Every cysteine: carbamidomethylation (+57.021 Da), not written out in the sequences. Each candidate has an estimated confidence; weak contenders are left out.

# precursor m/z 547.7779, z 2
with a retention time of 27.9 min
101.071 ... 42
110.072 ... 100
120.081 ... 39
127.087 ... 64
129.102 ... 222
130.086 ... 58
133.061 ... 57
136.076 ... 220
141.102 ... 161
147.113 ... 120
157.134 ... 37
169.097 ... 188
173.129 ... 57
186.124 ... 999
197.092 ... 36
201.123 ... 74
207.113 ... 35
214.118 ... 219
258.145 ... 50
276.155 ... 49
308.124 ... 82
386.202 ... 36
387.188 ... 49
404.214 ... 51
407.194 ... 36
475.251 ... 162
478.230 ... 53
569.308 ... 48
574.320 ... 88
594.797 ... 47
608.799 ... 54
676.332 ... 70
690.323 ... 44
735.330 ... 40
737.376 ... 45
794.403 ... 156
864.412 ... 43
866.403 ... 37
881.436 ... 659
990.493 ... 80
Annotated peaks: 101.071 = immonium Q, 129.102 = y1-H2O, 130.086 = y1-NH3, 136.076 = immonium Y, 147.113 = y1, 186.124 = a2, 197.092 = b2-NH3, 214.118 = b2, 258.145 = y2-H2O, 276.155 = y2, 308.124 = SGY internal, 386.202 = y3-H2O, 387.188 = y3-NH3, 404.214 = y3, 407.194 = VSGY internal, 475.251 = y4, 574.320 = y5, 737.376 = y6, 794.403 = y7, 864.412 = y8-NH3, 881.436 = y8
Interpretation: NVSGYVAQEK
Confidence: almost certain
Formula: C47H75N13O17
Theoretical neutral mass: 1093.5404 Da
Explained intensity: 73%
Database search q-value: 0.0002
Source protein: Lon protease homolog, mitochondrial (LONP1, P36776)
Neutral mass: 1093.541 Da
Peptide ends: one end was not made by the enzyme

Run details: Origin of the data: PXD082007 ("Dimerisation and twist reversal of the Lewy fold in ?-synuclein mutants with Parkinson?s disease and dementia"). The biological material was derived from Homo sapiens. The protease used was trypsin. Fragmented using HCD.